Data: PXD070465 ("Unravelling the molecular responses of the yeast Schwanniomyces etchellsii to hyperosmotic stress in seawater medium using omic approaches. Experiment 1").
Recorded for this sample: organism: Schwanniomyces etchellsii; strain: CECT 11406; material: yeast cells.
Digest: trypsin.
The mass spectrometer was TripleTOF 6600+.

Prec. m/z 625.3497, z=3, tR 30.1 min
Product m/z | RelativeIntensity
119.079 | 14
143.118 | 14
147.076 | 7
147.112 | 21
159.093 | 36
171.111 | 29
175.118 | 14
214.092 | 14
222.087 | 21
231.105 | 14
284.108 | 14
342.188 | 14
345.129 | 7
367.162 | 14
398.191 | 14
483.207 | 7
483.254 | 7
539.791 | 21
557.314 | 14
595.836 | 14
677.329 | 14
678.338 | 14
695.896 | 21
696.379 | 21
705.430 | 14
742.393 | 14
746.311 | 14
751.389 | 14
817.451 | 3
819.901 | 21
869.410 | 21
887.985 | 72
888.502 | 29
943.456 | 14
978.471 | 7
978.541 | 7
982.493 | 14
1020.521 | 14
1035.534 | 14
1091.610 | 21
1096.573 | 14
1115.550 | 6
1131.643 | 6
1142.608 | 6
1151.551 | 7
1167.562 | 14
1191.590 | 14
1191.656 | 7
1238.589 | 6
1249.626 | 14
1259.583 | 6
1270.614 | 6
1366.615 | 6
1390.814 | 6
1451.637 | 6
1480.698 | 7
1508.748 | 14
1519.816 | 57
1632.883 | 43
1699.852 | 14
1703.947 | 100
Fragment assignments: 1703.947 (y15) | 887.985 (y16^2) | 1519.816 (y13) | 1632.883 (y14) | 171.111 (b2) | 147.112 (y1) | 695.896 (y12^2) | 143.118 (a2) | 595.836 (y10^2)
Best candidate: VAAIESLVLQFNKDQAK (high, 90%)
Modifications: none; Calculated mass: 1873.0309 Da; Precursor error: -1.9 ppm; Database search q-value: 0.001; Measured neutral mass: 1873.027 Da; Order not shown by the fragments: S6-L7, V8-A16